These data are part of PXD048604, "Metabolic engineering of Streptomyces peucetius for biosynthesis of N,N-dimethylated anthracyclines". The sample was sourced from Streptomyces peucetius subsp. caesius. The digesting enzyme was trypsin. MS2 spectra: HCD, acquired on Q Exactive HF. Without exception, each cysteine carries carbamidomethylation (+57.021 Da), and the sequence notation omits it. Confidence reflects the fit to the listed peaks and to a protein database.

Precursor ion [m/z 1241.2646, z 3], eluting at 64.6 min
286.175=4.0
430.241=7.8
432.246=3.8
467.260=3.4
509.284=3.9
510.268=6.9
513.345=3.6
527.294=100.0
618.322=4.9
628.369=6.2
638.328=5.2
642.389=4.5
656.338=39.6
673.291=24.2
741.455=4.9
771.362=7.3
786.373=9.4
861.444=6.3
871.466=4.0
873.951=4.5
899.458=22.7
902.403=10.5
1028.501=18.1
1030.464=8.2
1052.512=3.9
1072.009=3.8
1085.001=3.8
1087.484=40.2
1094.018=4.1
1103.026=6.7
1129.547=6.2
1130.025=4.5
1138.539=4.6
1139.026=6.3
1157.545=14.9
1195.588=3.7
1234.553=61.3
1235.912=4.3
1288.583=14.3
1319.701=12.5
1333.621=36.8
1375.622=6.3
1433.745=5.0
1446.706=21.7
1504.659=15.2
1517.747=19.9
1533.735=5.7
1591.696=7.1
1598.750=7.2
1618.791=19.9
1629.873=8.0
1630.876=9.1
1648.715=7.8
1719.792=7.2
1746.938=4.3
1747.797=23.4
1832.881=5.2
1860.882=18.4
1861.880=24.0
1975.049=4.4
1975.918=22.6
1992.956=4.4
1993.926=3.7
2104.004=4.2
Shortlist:
1) TREGNDLIEEMSESGVIDKTALVFGQMDEPPGTR, probability 99%
Molecular formula: C156H253N43O58S2 | Monoisotopic mass: 3720.7611 Da | Matched intensity: 85% | Backbone bonds with an ion: 25 of 33 | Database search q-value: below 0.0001 | Protein: ATP synthase subunit beta (atpD, A0ABY6IBQ4) | Neutral mass: 3720.772 Da
Fragment matches:
286.175	int. TAL
430.241	y4
509.284	y5-H2O
510.268	y5-NH3
527.294	y5
638.328	y6-H2O
656.338	y6
673.291	b6
771.362	y7
786.373	b7
871.466	a8
873.951	y16 2+
899.458	b8
902.403	y8
1028.501	b9
1030.464	y9
1052.512	b19 2+
1087.484	y10
1094.018	b20-H2O 2+
1103.026	b20 2+
1129.547	b21-H2O 2+
1130.025	b21-NH3 2+
1138.539	b21 2+
1157.545	b10
1234.553	y11
1288.583	b11
1333.621	y12
1375.622	b12
1446.706	y13
1504.659	b13
1517.747	y14
1533.735	b28 2+
1591.696	b14
1618.791	y15
1648.715	b15
1719.792	a16
1747.797	b16
1832.881	a17
1860.882	b17
1861.880	b17 M+1
1975.918	b18
2104.004	b19